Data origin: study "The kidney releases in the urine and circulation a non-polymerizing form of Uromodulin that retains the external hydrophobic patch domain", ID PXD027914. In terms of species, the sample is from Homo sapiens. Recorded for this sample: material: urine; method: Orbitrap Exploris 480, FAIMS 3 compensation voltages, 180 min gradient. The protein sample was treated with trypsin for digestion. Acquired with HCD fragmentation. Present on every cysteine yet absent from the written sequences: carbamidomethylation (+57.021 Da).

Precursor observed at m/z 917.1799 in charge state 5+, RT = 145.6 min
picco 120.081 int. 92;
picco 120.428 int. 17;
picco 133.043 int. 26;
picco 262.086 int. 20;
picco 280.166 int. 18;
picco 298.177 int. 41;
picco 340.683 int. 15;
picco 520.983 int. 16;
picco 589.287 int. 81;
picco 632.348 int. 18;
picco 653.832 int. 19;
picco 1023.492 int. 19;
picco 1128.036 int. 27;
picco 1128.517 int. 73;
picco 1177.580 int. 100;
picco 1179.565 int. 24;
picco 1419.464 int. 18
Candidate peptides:
* TCSGCSSPDNGGCSQLCVPLSPVSWECDCFPGYDLQLDEK - low, 60%
Neutral mass: 4580.863 Da
Assigned peaks: 1023.492 = y8; 1177.580 = y10 +PG; 589.287 = y10 2+; 262.086 = b2 +TC; 653.832 = y11-H2O 2+; 280.166 = internal PLS-H2O; 298.177 = internal PLS; 120.081 = imm F; 133.043 = imm C(cam)